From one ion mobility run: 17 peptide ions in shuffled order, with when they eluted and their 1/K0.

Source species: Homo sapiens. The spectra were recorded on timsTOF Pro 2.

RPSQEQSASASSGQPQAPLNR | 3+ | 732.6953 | 31.0 min | 0.910
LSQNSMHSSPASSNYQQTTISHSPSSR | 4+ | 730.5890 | 37.2 min | 0.997
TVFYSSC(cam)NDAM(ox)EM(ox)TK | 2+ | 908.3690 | 42.5 min | 1.096
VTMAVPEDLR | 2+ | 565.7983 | 59.6 min | 0.925
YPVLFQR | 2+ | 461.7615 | 59.3 min | 0.831
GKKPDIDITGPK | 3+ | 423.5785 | 33.0 min | 0.783
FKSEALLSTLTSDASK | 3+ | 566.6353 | 67.6 min | 0.849
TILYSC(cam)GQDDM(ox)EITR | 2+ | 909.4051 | 55.5 min | 1.109
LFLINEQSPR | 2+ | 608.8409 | 64.2 min | 0.964
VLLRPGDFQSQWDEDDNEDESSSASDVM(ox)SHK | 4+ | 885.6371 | 64.3 min | 1.049
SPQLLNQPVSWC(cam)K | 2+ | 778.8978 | 65.9 min | 1.062
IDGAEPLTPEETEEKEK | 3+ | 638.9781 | 44.1 min | 0.939
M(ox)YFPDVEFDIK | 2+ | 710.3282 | 82.2 min | 0.996
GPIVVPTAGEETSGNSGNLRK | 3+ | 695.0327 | 49.9 min | 0.991
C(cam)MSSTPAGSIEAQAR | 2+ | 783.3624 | 45.1 min | 1.035
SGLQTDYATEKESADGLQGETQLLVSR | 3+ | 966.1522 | 71.4 min | 1.040
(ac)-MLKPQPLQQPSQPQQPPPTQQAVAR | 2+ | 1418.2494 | 64.2 min | 1.382